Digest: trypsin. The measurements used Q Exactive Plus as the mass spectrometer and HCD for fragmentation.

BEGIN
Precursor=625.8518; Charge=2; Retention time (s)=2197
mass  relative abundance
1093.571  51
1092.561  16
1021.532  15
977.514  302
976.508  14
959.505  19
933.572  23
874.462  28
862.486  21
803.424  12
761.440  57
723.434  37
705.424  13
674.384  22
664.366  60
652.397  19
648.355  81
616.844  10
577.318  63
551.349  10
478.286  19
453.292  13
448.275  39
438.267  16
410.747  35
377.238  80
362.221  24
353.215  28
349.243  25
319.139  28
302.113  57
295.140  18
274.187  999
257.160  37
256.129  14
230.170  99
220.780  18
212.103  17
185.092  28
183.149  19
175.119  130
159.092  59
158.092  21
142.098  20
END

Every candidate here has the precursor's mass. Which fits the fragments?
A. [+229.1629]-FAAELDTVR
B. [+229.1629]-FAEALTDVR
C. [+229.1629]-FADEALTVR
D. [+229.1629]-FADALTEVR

Candidate B, [+229.1629]-FAEALTDVR. Matches among the b and y ions: 9 for A, 12 for B, 7 for C and 7 for D.

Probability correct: 99%
Peak annotations:
m/z 274.187: y2+
m/z 977.514: b7+
m/z 175.119: y1+
m/z 230.170: tag ion
m/z 648.355: b4+
m/z 377.238: b1+
m/z 577.318: b3+
m/z 761.440: b5+
m/z 448.275: b2+
m/z 257.160: y2-NH3+
m/z 874.462: y8+
m/z 349.243: a1+
m/z 674.384: y6+
m/z 158.092: y1-NH3+
m/z 862.486: b6+
m/z 959.505: b7-H2O+
m/z 803.424: y7+
m/z 616.844: parent-H2O++